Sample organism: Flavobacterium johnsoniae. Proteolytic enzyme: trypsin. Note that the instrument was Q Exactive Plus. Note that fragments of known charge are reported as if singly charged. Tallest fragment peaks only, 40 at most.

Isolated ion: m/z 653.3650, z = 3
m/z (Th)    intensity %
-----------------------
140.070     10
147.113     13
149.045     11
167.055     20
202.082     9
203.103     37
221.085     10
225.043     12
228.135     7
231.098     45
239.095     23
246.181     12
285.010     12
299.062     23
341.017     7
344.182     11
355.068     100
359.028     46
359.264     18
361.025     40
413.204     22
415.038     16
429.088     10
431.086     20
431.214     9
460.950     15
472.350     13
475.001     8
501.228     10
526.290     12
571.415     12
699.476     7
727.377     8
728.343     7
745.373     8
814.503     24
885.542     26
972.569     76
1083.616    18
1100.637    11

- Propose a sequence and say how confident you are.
  TELSISNLQSADQVLLVK
ID confidence: 99%

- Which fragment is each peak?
  147.11 → y1+ +K
246.18 → y2+ +V
359.26 → y3+ +L
472.35 → y4+ +L
571.42 → y5+ +V
699.48 → y6+ +Q
814.50 → y7+ +D
885.54 → y8+ +A
972.57 → y9+ +S
1100.64 → y10+ +Q
231.10 → b2+ +TE
344.18 → b3+ +L
431.21 → b4+ +S
745.37 → b7+ +ISN
1083.62 → y10-NH3+
413.20 → b4-H2O+
526.29 → b5-H2O+
728.34 → b7-NH3+
203.10 → a2+
202.08 → internal SN
228.14 → internal NL